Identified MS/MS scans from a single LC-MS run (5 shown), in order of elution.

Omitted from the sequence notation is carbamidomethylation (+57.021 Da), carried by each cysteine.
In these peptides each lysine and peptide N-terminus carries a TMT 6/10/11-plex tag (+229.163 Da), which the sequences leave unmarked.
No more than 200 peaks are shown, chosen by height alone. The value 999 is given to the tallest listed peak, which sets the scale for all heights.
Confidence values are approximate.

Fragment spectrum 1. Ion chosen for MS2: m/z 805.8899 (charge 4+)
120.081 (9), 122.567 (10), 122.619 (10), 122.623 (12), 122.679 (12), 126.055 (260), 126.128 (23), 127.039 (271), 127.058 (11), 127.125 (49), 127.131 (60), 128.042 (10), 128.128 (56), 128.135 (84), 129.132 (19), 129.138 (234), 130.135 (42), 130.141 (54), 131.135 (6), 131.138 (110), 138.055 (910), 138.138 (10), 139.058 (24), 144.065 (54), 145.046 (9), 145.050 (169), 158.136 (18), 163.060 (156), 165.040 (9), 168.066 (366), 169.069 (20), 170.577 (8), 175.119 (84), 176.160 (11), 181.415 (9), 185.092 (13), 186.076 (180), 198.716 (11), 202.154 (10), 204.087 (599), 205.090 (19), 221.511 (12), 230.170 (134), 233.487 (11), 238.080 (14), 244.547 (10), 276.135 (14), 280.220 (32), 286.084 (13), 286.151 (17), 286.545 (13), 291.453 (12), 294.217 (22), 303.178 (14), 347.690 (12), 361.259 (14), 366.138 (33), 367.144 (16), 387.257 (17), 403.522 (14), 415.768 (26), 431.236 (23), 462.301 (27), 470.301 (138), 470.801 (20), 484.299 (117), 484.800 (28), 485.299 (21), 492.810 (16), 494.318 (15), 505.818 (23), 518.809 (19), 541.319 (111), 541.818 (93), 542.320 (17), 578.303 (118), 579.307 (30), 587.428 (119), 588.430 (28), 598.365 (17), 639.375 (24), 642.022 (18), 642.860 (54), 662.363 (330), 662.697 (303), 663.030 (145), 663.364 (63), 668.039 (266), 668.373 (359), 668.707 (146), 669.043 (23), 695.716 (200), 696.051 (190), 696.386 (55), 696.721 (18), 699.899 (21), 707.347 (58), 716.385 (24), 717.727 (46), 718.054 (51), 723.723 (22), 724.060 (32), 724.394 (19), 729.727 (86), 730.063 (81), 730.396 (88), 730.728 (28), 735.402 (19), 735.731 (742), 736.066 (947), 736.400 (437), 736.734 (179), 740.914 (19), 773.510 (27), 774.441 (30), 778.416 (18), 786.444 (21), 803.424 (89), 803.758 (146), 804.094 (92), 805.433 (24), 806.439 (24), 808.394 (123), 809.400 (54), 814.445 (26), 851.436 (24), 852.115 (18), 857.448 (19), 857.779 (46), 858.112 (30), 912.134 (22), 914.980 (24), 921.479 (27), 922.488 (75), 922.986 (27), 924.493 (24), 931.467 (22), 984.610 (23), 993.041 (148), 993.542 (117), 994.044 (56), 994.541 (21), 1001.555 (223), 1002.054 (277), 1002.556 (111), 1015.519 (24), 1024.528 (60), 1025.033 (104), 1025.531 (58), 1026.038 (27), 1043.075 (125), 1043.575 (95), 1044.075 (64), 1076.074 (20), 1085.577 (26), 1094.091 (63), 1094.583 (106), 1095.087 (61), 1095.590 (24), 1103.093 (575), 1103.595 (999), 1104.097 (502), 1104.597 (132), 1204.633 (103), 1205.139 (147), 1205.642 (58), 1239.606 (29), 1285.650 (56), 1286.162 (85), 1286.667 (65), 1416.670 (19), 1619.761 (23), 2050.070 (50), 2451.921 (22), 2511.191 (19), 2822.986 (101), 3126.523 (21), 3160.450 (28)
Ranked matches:
1. KWGHN[Glycan:HexNAc2Hex5]ITEFQQR as its M+2 isotope | fairly confident, 90%
Calculated mass: 3217.5179 Da
Interpreted peaks:
126.128  reporter
127.125  reporter
127.131  reporter
128.128  reporter
128.135  reporter
129.132  reporter
129.138  reporter
130.135  reporter
130.141  reporter
131.135  reporter
131.138  reporter
138.055  HexNAc fragment oxonium
139.058  HexNAc fragment oxonium 13C
144.065  HexNAc fragment oxonium
168.066  HexNAc-2H2O oxonium
169.069  HexNAc-2H2O oxonium 13C
175.119  y1
186.076  HexNAc-H2O oxonium
204.087  HexNAc oxonium
205.090  HexNAc oxonium 13C
230.170  whole tag
276.135  int. FQ
286.151  y2-NH3
294.217  b1^2
303.178  y2
366.138  HexHexNAc oxonium
367.144  HexHexNAc oxonium 13C
387.257  b2^2
415.768  b3^2
431.236  y3
484.299  b4^2
484.800  b4^2 13C
485.299  b4^2 13C2
541.319  b5^2
541.818  b5^2 13C
542.320  b5^2 13C2
578.303  y4
579.307  y4 13C
587.428  b1
588.430  b1 13C
639.375  b7-H2O^2
668.039  Y0^3
668.373  Y0^3 13C
668.707  Y0^3 13C2
669.043  Y0^3 13C3
707.347  y5
735.731  Y1^3
736.066  Y1^3 13C
736.400  Y1^3 13C2
736.734  Y1^3 13C3
773.510  b2
786.444  b9^2
803.424  Y2^3
803.758  Y2^3 13C
804.094  Y2^3 13C2
808.394  y6
809.400  y6 13C
857.448  Y3^3
857.779  Y3^3 13C
858.112  Y3^3 13C2
921.479  y7
922.488  y7 13C
1001.555  Y0^2
1002.054  Y0^2 13C
1002.556  Y0^2 13C2
1103.093  Y1^2
1103.595  Y1^2 13C
1104.097  Y1^2 13C2
1104.597  Y1^2 13C3
1204.633  Y2^2
1205.139  Y2^2 13C
1205.642  Y2^2 13C2
1285.650  Y3^2
1286.162  Y3^2 13C
1286.667  Y3^2 13C2

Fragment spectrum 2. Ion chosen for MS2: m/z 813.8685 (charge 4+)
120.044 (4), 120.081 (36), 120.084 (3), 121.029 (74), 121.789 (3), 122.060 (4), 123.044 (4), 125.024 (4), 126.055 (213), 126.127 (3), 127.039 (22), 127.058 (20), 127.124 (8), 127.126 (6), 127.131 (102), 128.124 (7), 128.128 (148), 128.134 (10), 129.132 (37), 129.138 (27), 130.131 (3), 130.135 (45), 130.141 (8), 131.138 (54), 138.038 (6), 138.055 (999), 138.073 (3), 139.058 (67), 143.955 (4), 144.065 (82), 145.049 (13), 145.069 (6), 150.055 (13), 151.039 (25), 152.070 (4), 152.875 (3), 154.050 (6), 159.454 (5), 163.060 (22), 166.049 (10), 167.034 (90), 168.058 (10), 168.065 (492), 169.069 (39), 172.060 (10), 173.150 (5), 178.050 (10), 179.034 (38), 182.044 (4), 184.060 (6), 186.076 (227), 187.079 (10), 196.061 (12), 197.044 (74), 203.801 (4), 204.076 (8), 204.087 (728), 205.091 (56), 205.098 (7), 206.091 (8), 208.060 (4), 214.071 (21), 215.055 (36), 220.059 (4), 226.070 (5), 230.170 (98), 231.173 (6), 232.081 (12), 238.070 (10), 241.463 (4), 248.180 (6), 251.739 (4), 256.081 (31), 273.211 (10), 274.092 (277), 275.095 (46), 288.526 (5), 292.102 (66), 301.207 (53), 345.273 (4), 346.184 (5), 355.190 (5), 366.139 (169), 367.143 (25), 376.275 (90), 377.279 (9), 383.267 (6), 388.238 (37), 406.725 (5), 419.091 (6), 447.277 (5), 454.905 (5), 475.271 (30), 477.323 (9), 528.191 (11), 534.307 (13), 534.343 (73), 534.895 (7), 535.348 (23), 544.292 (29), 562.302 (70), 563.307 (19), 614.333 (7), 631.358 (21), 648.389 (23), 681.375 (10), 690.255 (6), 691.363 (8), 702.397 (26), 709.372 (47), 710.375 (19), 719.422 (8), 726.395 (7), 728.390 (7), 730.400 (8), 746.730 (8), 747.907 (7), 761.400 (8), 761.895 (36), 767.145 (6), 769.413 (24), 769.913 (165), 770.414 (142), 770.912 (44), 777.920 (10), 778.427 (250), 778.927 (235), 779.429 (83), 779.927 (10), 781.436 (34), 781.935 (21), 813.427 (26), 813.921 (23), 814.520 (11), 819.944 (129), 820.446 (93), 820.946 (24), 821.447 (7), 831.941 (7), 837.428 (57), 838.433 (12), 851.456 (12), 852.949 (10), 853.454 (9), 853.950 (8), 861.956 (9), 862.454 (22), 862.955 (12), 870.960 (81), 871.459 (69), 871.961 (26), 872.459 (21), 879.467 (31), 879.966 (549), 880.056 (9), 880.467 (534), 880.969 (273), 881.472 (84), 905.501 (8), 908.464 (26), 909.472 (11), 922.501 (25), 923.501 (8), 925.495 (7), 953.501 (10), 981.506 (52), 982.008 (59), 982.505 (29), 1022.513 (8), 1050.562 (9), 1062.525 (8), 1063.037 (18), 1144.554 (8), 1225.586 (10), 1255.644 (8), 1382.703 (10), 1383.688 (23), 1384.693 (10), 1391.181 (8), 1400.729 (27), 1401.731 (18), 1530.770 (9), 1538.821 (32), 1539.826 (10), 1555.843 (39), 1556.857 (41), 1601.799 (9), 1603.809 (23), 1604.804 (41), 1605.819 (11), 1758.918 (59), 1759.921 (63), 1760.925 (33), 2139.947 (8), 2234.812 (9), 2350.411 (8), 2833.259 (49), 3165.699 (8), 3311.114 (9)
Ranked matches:
1. ASSSFQANGTK plus an N-glycan near 1696 Da; its composition is open, taking the precursor as the M+1 isotope peak | fairly confident, 90%
Interpreted peaks:
120.081  immonium F
126.127  reporter
127.124  reporter
127.126  reporter
127.131  reporter
128.124  reporter
128.128  reporter
128.134  reporter
129.132  reporter
129.138  reporter
130.131  reporter
130.135  reporter
130.141  reporter
131.138  reporter
138.055  HexNAc fragment oxonium
139.058  HexNAc fragment oxonium 13C
144.065  HexNAc fragment oxonium
145.069  HexNAc fragment oxonium 13C
168.065  HexNAc-2H2O oxonium
169.069  HexNAc-2H2O oxonium 13C
186.076  HexNAc-H2O oxonium
187.079  HexNAc-H2O oxonium 13C
204.087  HexNAc oxonium
205.091  HexNAc oxonium 13C
230.170  whole tag
231.173  whole tag 13C
273.211  a1
301.207  b1
366.139  HexHexNAc oxonium
367.143  HexHexNAc oxonium 13C
376.275  y1
377.279  y1 13C
388.238  b2
475.271  b3
528.191  Hex2HexNAc oxonium
534.307  a4
534.343  y3
535.348  y3 13C
544.292  b4-H2O
562.302  b4
563.307  b4 13C
631.358  y4-NH3
648.389  y4
681.375  a5
702.397  y5-NH3
709.372  b5
710.375  b5 13C
778.427  Y0^2
778.927  Y0^2 13C
779.429  Y0^2 13C2
779.927  Y0^2 13C3
837.428  b6
838.433  b6 13C
879.966  Y1^2
880.467  a7
881.472  a7 13C
908.464  b7
909.472  b7 13C
981.506  Y2^2
982.008  Y2^2 13C
982.505  Y2^2 13C2
1555.843  Y0
1556.857  Y0 13C
1758.918  Y1
1759.921  Y1 13C
1760.925  Y1 13C2

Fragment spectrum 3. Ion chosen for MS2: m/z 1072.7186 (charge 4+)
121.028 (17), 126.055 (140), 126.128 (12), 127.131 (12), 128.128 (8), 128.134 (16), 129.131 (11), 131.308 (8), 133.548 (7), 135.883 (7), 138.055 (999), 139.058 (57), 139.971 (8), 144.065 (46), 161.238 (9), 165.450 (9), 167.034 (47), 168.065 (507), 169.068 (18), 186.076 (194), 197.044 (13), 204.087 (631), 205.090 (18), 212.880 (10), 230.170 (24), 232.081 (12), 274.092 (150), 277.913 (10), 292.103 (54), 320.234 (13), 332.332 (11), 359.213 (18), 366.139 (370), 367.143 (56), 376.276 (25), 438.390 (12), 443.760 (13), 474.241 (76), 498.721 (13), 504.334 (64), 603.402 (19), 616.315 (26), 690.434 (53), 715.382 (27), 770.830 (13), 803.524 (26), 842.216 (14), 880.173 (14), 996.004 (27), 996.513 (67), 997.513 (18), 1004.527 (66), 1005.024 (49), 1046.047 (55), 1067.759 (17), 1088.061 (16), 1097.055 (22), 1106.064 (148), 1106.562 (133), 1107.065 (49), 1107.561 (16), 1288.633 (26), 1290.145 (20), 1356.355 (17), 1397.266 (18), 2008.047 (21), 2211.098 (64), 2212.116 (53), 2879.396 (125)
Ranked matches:
1. EDAAVN[Glycan:HexNAc5Hex6NeuAc1]CTDISVQK as its M+1 isotope | fairly confident, 90%
Calculated mass: 4285.8441 Da
Interpreted peaks:
126.128  reporter
127.131  reporter
128.128  reporter
128.134  reporter
129.131  reporter
138.055  HexNAc fragment oxonium
139.058  HexNAc fragment oxonium 13C
144.065  HexNAc fragment oxonium
168.065  HexNAc-2H2O oxonium
169.068  HexNAc-2H2O oxonium 13C
186.076  HexNAc-H2O oxonium
204.087  HexNAc oxonium
205.090  HexNAc oxonium 13C
230.170  whole tag
274.092  NeuAc-H2O oxonium
292.103  NeuAc oxonium
359.213  b1
366.139  HexHexNAc oxonium
367.143  HexHexNAc oxonium 13C
376.276  y1
474.241  b2
504.334  y2
603.402  y3
616.315  b4
690.434  y4
715.382  b5
803.524  y5
1004.527  Y0^2
1005.024  Y0^2 13C
1106.064  Y1^2
1106.562  Y1^2 13C
1107.065  Y1^2 13C2
1107.561  Y1^2 13C3
1288.633  Y3^2
2008.047  Y0

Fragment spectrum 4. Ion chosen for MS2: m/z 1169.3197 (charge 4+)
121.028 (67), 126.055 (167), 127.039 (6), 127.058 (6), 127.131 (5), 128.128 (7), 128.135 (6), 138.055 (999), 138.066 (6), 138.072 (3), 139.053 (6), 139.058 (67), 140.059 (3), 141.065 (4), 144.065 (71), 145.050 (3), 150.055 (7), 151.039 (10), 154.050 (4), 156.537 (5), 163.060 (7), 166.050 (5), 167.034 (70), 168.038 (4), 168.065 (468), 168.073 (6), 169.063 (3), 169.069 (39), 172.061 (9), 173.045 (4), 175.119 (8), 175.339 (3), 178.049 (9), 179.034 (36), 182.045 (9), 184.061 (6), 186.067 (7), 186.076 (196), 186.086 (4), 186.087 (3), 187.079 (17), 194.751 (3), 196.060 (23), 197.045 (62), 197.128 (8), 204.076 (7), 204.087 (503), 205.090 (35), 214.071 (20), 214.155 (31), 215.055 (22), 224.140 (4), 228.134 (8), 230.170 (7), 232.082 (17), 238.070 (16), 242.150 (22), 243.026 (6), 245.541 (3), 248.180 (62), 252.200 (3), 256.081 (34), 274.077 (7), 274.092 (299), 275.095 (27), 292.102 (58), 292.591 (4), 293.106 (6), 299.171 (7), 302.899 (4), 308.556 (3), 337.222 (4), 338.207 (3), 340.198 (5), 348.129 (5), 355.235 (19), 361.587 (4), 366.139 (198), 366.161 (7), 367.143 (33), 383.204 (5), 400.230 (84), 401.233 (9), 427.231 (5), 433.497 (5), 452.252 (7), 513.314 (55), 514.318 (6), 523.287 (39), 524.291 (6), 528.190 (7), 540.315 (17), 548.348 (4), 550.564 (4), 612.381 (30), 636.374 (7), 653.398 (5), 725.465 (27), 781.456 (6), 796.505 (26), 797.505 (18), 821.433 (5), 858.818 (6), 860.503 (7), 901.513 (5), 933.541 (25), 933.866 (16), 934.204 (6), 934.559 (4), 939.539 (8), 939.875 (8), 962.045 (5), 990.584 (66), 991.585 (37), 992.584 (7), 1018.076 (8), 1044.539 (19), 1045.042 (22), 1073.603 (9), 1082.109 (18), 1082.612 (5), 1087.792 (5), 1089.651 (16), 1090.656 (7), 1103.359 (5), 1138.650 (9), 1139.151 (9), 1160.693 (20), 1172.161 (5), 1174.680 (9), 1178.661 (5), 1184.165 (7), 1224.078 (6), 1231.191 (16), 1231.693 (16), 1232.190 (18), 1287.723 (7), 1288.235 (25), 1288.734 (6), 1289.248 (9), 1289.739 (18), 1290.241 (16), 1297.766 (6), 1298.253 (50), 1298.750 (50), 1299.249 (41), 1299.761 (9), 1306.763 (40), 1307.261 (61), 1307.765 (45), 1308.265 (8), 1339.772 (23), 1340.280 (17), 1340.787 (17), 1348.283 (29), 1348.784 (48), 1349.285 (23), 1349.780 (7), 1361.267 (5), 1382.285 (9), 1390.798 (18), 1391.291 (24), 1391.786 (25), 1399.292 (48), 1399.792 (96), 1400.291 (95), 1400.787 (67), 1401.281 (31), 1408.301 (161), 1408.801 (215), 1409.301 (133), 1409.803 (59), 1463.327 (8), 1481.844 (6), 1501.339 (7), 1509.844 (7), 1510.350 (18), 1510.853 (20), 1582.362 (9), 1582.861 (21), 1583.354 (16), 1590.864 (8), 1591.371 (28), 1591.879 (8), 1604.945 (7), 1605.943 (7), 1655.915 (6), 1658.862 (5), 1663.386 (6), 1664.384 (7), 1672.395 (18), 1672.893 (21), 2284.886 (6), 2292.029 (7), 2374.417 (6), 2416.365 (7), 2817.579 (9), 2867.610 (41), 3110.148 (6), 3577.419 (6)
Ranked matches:
1. QLINALQINNTAVGHALVLPAGR carrying about 2061 Da of N-glycan of unsettled composition, taking the precursor as the M+1 isotope peak | fairly confident, 90%
Interpreted peaks:
127.131  reporter
128.128  reporter
128.135  reporter
138.055  HexNAc fragment oxonium
144.065  HexNAc fragment oxonium
168.065  HexNAc-2H2O oxonium
169.069  HexNAc-2H2O oxonium 13C
186.076  HexNAc-H2O oxonium
186.087  int. NA
187.079  HexNAc-H2O oxonium 13C
204.087  HexNAc oxonium
205.090  HexNAc oxonium 13C
214.155  int. LQ-CO
228.134  int. IN
230.170  whole tag
242.150  int. LQ
299.171  int. INA
355.235  int. LQI
366.139  HexHexNAc oxonium
367.143  HexHexNAc oxonium 13C
400.230  y4
401.233  y4 13C
427.231  int. NALQ
513.314  y5
514.318  y5 13C
612.381  y6
725.465  y7
796.505  y8
797.505  y8 13C
990.584  y10
991.585  y10 13C
992.584  y10 13C2
1089.651  y11
1090.656  y11 13C
1160.693  y12
1306.763  Y0^2
1307.261  Y0^2 13C
1307.765  Y0^2 13C2
1308.265  Y0^2 13C3
1408.301  Y1^2
1408.801  Y1^2 13C
1409.301  Y1^2 13C2
1409.803  Y1^2 13C3
1582.861  Y2+Fuc^2
1583.354  Y2+Fuc^2 13C

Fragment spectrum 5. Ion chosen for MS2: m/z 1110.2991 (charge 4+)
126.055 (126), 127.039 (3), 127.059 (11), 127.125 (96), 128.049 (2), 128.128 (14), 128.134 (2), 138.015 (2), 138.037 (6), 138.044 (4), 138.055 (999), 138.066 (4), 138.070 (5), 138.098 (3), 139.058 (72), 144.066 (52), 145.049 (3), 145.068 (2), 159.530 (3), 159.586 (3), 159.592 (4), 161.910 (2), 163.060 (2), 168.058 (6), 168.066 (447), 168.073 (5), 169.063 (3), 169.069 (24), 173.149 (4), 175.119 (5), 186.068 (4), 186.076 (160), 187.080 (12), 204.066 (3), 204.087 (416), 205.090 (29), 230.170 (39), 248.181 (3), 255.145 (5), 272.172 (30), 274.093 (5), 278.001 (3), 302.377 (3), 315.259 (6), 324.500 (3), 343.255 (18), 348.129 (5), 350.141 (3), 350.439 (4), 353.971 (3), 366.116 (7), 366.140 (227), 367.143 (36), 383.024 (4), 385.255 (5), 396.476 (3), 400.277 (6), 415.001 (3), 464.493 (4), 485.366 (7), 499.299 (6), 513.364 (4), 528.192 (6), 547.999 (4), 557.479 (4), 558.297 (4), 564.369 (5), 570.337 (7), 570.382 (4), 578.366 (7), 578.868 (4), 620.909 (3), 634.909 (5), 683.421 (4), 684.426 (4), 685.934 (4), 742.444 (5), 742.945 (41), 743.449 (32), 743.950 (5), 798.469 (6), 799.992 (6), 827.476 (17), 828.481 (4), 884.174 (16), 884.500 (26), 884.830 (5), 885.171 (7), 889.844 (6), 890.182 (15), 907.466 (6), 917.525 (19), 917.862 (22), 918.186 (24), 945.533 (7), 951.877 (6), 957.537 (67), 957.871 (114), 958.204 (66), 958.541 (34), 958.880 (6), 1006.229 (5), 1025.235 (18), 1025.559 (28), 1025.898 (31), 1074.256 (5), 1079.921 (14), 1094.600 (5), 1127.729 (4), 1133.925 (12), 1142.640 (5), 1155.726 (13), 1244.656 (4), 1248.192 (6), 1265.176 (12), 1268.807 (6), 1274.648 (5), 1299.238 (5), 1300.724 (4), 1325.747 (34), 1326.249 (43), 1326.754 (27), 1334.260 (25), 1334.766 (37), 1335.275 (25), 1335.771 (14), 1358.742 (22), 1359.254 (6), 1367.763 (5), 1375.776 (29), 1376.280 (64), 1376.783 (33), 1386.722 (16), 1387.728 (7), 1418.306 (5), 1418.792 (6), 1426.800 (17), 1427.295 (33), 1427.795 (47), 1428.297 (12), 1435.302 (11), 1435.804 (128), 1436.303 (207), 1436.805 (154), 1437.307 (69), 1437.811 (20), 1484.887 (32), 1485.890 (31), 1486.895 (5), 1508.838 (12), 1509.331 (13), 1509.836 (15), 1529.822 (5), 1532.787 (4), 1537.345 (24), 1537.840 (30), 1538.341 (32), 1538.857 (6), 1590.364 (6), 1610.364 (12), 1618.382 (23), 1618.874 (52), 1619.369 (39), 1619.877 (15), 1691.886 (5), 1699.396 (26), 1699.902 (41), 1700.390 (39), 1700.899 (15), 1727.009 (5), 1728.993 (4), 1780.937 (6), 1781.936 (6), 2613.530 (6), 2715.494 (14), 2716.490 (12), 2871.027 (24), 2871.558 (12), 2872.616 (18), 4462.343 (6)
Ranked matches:
1. LGLGNNKITDIEN[Glycan:HexNAc4Hex5Fuc1]GSLANIPR as its M+2 isotope | fairly confident, 90%
Calculated mass: 4435.1516 Da
Interpreted peaks:
127.125  reporter
128.128  reporter
128.134  reporter
138.055  HexNAc fragment oxonium
144.066  HexNAc fragment oxonium
145.068  HexNAc fragment oxonium 13C
168.066  HexNAc-2H2O oxonium
169.069  HexNAc-2H2O oxonium 13C
186.076  HexNAc-H2O oxonium
187.080  HexNAc-H2O oxonium 13C
204.087  HexNAc oxonium
205.090  HexNAc oxonium 13C
230.170  whole tag
272.172  y2
343.255  b1
366.140  HexHexNAc oxonium
367.143  HexHexNAc oxonium 13C
742.945  b10^2
743.449  b10^2 13C
743.950  b10^2 13C2
827.476  y8
828.481  y8 13C
957.537  Y1^3
957.871  Y1^3 13C
958.204  Y1^3 13C2
958.541  Y1^3 13C3
1025.235  Y2^3
1127.729  a7
1155.726  b7
1334.260  Y0^2
1334.766  Y0^2 13C
1335.275  Y0^2 13C2
1335.771  Y0^2 13C3
1435.804  Y1^2
1436.303  Y1^2 13C
1436.805  Y1^2 13C2
1437.307  Y1^2 13C3
1484.887  b10
1485.890  b10 13C
1486.895  b10 13C2
1508.838  Y1+Fuc^2
1509.331  Y1+Fuc^2 13C
1509.836  Y1+Fuc^2 13C2
1537.345  Y2^2
1537.840  Y2^2 13C
1538.341  Y2^2 13C2
1610.364  Y2+Fuc^2
1618.382  Y3^2
1618.874  Y3^2 13C
1619.369  Y3^2 13C2
1619.877  Y3^2 13C3
1699.396  Y4^2
1699.902  Y4^2 13C
1700.390  Y4^2 13C2
1700.899  Y4^2 13C3

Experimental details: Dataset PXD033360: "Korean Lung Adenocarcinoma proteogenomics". Origin (species): Homo sapiens. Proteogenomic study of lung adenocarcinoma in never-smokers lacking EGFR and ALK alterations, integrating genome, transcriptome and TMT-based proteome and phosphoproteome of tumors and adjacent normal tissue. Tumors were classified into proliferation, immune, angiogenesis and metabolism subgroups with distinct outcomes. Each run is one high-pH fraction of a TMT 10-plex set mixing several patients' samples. Protein digestion was performed with trypsin. Note that the data were acquired on Q Exactive with HCD fragmentation.